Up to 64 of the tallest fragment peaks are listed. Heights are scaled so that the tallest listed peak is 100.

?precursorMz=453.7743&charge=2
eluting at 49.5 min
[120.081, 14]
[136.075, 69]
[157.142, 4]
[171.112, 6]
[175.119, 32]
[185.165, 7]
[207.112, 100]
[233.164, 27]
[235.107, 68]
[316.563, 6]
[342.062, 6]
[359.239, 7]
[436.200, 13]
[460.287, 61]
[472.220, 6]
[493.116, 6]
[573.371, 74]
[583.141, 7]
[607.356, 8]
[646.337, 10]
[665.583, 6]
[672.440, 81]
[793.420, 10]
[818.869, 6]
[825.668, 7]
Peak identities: 207.112 = a2 | 672.440 = y6 | 573.371 = y5 | 136.075 = Imm-Y | 235.107 = b2 | 460.287 = y4 | 175.119 = y1 | 359.239 = y3
First choice: AYVLTLAR [very high, 99%]
Calculated mass: 905.5335 Da
Error: +0.7 ppm
Cleavages seen: 5 of 7
Protein match: SD-repeat containing protein B domain-containing protein (THSYN_24390, A0A2K8UDV8)
Residues: 366-373
Observed mass: 905.534 Da
Order taken from the database: A1-Y2, L6-A7

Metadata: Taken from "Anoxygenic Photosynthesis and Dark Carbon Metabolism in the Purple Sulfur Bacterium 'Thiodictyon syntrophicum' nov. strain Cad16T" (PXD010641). The sample was taken from Candidatus Thiodictyon syntrophicum str. Cad16. Recorded for this sample: strain: Cad16T; genome: GCA_002813775.1; material: cells from in situ dialysis bag culture; medium: autotrophic Pfennig's medium II; setting: Lake Cadagno chemocline, in situ. Peptides were produced with trypsin as the protease. Spectra were recorded on Q Exactive using HCD fragmentation.